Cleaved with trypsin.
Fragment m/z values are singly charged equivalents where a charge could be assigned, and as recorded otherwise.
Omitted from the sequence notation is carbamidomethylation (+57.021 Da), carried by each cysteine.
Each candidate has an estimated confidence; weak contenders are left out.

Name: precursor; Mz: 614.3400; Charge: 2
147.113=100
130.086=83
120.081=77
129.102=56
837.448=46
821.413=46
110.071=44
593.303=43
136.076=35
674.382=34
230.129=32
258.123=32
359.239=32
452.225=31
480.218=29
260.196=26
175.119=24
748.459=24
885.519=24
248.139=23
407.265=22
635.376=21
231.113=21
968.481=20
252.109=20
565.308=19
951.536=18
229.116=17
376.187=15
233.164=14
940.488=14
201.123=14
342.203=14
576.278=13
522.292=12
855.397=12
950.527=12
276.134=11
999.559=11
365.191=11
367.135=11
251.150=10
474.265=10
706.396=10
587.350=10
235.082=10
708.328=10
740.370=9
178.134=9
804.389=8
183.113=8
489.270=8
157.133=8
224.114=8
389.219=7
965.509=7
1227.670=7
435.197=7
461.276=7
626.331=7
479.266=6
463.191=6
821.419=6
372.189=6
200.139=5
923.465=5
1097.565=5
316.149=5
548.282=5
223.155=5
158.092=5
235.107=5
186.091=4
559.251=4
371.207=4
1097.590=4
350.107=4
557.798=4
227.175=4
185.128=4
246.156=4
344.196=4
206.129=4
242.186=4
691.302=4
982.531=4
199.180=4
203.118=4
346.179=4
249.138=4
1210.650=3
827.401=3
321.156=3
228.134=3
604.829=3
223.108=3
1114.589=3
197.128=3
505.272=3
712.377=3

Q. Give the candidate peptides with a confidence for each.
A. LDNHLLDFIK
Assignment confidence: very high, 99%

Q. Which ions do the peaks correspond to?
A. 110.07 immonium H | 120.08 immonium F | 129.10 y1-H2O | 130.09 y1-NH3 | 147.11 y1 | 199.18 int(LL-CO) | 201.12 a2 | 223.16 int(HL-CO) | 224.11 int(NH-CO) | 227.18 int(LL) | 229.12 b2 | 242.19 y2-H2O | 251.15 int(HL) | 252.11 int(NH) | 260.20 y2 | 342.20 int(LLD) | 365.19 int(NHL) | 367.14 int(DNH) | 376.19 int(LDF) | 407.27 y3 | 452.23 a4 | 463.19 b4-NH3 | 480.22 b4 | 489.27 int(LLDF) | 522.29 y4 | 557.80 y9(2+) | 565.31 a5 | 576.28 b5-NH3 | 593.30 b5 | 635.38 y5 | 748.46 y6 | 804.39 b7-NH3 | 821.41 b7 | 885.52 y7 | 940.49 a8 | 968.48 b8 | 982.53 y8-NH3 | 999.56 y8 | 1097.57 y9-NH3 | 1114.59 y9 | 1227.67 p

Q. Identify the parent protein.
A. gamma-glutamylcyclotransferase (SFRICE_012327, A0A2H1W0E7, Spodoptera frugiperda), residues 35 to 44 (not unique: other genes encoding it, 1).

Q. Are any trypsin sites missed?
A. Zero missed sites.

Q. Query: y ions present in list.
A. y1, y2, y3, y4, y5, y6, y7, y8 and y9.

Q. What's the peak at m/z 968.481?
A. m/z: 968.481 | Ion: b8 | Description: the first 8 residues (LDNHLLDF), charge 1+